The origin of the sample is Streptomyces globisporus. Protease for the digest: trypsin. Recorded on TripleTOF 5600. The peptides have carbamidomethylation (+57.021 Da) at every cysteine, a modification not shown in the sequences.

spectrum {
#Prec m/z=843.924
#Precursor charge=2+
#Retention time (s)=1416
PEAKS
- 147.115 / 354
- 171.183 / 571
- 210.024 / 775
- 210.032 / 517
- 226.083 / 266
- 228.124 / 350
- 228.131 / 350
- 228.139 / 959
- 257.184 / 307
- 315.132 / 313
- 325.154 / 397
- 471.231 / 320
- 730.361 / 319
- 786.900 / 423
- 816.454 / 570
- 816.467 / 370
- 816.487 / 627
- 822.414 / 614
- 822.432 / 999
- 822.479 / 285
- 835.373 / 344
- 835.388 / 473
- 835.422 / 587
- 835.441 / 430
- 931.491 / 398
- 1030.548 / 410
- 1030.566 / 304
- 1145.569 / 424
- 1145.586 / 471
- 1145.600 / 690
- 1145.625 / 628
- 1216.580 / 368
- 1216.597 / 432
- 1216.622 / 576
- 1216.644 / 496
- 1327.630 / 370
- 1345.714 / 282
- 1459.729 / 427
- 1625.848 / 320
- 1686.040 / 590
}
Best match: (carb)-ALNEADVDNNRATLK (prob. 60%)
Neutral mass: 1685.833 Da
Assignments: 147.12 [y1] | 816.47 [y7] | 931.49 [y8] | 1030.57 [y9] | 1145.59 [y10] | 1216.62 [y11] | 1459.73 [y13] | 730.36 [y13 2+] | 786.90 [y14 2+] | 228.13 [b2] | 325.15 [b3-NH3] | 835.42 [prec-NH3 2+] | 315.13 [NEA internal]